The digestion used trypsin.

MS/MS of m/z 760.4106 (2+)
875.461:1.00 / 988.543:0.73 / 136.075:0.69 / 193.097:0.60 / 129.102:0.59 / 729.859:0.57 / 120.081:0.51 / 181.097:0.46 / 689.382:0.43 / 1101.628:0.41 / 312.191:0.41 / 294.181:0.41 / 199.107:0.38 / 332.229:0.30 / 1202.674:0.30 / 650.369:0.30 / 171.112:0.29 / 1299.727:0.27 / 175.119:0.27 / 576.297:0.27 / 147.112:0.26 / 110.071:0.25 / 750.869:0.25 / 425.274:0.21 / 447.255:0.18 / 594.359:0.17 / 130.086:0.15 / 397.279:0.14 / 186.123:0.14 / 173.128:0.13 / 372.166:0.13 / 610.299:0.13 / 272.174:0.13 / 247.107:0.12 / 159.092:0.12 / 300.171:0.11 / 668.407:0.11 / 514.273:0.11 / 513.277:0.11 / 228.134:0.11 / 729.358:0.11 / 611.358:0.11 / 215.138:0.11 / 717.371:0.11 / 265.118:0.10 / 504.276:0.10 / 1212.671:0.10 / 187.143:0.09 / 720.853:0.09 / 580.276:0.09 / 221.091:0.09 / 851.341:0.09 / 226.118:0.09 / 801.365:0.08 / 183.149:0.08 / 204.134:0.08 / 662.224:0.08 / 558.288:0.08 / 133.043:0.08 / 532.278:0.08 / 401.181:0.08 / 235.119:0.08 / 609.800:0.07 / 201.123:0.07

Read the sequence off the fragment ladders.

Given a precursor m/z of 760.4106 and a charge of 2+, the neutral mass equals 1518.807 Da.

Stepping through the y ions from the C-terminus, beginning from water plus a proton (19.018):
y1 147.112: +128.094 = K
y3 332.229: +185.117 = possibly G + K
y4 447.255: +115.026 = D
y5 576.297: +129.042 = E
y6 689.382: +113.085 = L/I
y7 875.461: +186.079 = W
y8 988.543: +113.082 = L/I
y9 1101.628: +113.085 = L/I
y10 1202.674: +101.046 = T
y11 1299.727: +97.053 = P
Difference between MH+ and the last y ion: 220.09 = possibly G + Y

Stepping through the b ions from the N-terminus, beginning from a proton (1.007):
b2 221.091: +220.084 = possibly G + Y
b? 532.278: +311.187 = a stretch that the mass alone does not identify

So far the sequence reads [220.084 Da]PTLLWLED[185.117 Da]K, with masses in place of the unread parts. Leu and Ile weigh the same, so both are written L.

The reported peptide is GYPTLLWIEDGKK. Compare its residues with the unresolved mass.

The gap of 220.084 is GY, calculated 220.085.
The gap of 185.117 is GK, calculated 185.116.
The peptide's calculated mass is 1518.808 Da.

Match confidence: 98%
Peak annotations:
129.102	y1-H2O
130.086	y1-NH3
136.075	immonium Y
147.112	y1
159.092	immonium W
171.112	PT-CO internal
181.097	PT-H2O internal
186.123	GK internal
187.143	TL-CO internal
193.097	a2
199.107	PT internal
215.138	TL internal
221.091	b2
272.174	LW-CO internal
294.181	PTL-H2O internal
300.171	LW internal
312.191	PTL internal
332.229	y3
401.181	b4-H2O
425.274	PTLL internal
447.255	y4
504.276	a5
532.278	b5
558.288	y5-H2O
576.297	y5
611.358	PTLLW internal
650.369	y11 2+
689.382	y6
875.461	y7
988.543	y8
1101.628	y9
1202.674	y10
1299.727	y11